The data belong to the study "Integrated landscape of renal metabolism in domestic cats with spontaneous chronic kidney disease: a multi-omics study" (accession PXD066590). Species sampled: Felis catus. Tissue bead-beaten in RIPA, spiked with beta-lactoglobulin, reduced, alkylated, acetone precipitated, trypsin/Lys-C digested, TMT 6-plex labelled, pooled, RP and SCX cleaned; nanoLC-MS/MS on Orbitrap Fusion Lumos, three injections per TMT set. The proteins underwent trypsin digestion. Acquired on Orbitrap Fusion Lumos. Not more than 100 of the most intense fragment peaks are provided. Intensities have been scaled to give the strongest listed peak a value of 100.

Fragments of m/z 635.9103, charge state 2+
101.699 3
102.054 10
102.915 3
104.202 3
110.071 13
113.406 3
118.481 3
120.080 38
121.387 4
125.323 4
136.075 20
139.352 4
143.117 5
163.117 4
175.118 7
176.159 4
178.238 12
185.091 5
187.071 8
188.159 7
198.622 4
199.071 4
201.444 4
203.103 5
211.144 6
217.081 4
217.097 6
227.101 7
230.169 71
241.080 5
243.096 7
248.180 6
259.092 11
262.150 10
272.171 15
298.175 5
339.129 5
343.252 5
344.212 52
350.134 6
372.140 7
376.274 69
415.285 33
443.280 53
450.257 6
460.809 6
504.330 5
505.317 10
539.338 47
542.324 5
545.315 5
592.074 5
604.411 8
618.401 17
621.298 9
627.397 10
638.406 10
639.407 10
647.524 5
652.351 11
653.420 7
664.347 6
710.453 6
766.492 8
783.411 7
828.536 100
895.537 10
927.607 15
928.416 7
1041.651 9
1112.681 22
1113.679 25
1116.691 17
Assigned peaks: y_1 = 376.27; y_2 = 505.32; y_3 = 618.40; y_5 = 828.54; y_6 = 927.61; b_1 = 344.21; b_2 = 443.28; b_4 = 653.42; b_6 = 895.54; a_2 = 415.29; precursor-NH3 2+ = 627.40; E immonium = 102.05; intact tag = 230.17
What it could be:
1. [TMT6plex]-NVPLLEK[TMT6plex], firm, 98%
Modifications: a TMT 6/10/11-plex tag on the N-terminus and a TMT 6/10/11-plex tag on K7
Mass error: -0.1 ppm
Intensity explained: 47%
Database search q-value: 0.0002
Protein match: Hydroxylysine kinase (HYKK, A0ABI7XHB0)
Species: Felis catus
Precursor neutral mass: 1269.806 Da